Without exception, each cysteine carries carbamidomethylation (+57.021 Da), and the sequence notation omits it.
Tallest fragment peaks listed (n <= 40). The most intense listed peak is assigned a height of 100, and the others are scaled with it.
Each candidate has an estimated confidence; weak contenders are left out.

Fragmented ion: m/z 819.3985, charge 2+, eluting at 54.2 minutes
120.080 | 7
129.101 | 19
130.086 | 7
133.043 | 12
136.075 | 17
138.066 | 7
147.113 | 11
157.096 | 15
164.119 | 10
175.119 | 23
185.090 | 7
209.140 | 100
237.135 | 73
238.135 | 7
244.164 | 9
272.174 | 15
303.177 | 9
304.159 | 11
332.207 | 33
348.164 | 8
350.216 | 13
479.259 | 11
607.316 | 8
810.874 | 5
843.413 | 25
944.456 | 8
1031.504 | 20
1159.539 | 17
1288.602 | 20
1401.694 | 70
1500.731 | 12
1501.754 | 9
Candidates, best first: {"HVLEQSTPWQEQR": "90%"}
Formula: C71H108N22O23
Calculated mass: 1636.7958 Da
Precursor error: -8.1 ppm
Bonds covered: 9 of 12
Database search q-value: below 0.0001
Organism: Rattus norvegicus
Precursor neutral mass: 1636.782 Da
Residues whose order the peaks leave open: P8-E11
Peak identities: 175.12 y1, 209.14 a2, 237.14 b2, 303.18 y2, 332.21 b3-H2O, 350.22 b3, 479.26 b4, 607.32 b5, 843.41 y6, 944.46 y7, 1031.50 y8, 1159.54 y9, 1288.60 y10, 1401.69 y11, 1500.73 y12

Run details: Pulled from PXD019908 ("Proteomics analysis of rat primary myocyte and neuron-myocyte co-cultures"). The sample was sourced from Rattus norvegicus. Protein digestion was performed with trypsin. The mass spectrometer used for acquisition was Q Exactive.